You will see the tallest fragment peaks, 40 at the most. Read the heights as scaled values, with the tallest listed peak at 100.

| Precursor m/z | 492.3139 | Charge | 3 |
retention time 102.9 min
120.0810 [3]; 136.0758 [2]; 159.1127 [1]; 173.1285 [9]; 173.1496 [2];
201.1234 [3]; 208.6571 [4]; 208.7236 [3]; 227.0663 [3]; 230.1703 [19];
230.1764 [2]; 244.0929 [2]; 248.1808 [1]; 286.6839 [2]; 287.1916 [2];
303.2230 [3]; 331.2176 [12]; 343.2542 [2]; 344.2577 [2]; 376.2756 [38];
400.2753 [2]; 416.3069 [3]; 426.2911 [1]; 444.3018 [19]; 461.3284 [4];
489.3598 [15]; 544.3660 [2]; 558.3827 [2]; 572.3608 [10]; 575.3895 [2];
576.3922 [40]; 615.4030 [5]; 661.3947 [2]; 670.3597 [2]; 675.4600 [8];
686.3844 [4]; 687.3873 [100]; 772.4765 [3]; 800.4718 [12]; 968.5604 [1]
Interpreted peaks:
- y1 +K(tmt), 376.2756
- y2 +L, 489.3598
- y3 +S, 576.3922
- y4 +V, 675.4600
- b1 +(tmt)-T, 331.2176
- b2 +I, 444.3018
- b3 +Q, 572.3608
- b4 +D, 687.3873
- b5 +L, 800.4718
- y3-H2O, 558.3827
- b2-H2O, 426.2911
- b4-NH3, 670.3597
- b7-H2O, 968.5604
- a1, 303.2230
- a2, 416.3069
- a3, 544.3660
- a5, 772.4765
- SL-CO internal, 173.1285
- SL internal, 201.1234
- QD internal, 244.0929
- intact tag, 230.1703
ID: (tmt)-TIQDLVSLK(tmt)
Chance of being right: 0.99
Precursor error: +1.8 ppm | Explained intensity: 87% | Cleavages seen: 8 of 8 | Protein match: Translocation protein SEC63 homolog (SEC63, Q9UGP8) | Precursor neutral mass: 1473.920 Da | Stretches of unproven order: none

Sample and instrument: The sample comes from Homo sapiens. Experimental condition: run type: fraction series; material: cells; fraction: 6. The digest was prepared with trypsin. Fragmentation by HCD; spectra measured on Q Exactive HF.